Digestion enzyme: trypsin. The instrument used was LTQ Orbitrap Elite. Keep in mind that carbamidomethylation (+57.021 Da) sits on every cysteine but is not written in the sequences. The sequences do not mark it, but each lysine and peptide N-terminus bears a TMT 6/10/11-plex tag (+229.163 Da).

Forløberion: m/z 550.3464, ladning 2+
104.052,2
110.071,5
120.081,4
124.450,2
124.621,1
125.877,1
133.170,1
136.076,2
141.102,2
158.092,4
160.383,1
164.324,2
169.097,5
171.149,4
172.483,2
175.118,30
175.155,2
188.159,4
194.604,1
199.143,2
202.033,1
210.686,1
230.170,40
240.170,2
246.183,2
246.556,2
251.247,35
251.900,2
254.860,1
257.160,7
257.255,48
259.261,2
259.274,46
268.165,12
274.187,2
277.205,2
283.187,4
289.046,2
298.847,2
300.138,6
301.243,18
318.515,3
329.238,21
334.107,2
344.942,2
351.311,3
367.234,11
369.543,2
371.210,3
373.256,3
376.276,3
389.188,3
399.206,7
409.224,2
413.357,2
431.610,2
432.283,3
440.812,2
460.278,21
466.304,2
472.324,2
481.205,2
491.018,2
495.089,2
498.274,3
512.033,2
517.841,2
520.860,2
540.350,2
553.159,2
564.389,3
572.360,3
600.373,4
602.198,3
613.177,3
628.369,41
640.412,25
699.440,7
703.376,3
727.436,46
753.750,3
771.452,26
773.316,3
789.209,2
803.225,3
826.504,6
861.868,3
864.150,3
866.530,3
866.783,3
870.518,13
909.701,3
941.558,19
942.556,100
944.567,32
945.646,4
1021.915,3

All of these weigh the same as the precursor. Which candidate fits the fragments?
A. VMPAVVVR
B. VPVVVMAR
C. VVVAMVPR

Option: A; peptide: VMPAVVVR. Matched b and y ions by option: 11 for A, 3 for B and 3 for C.

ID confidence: 0.99
Interpreted peaks: 175.118 = y1, 274.187 = y2, 373.256 = y3, 472.324 = y4, 640.412 = y6, 771.452 = y7, 329.238 = b1, 460.278 = b2, 628.369 = b4, 727.436 = b5, 826.504 = b6, 158.092 = y1-17, 257.160 = y2-17, 301.243 = a1, 432.283 = a2, 600.373 = a4, 699.440 = a5, 268.165 = int. PAV, 300.138 = int. MPA, 367.234 = int. PAVV, 399.206 = int. MPAV, 466.304 = int. PAVVV, 104.052 = Imm-M, 230.170 = intact tag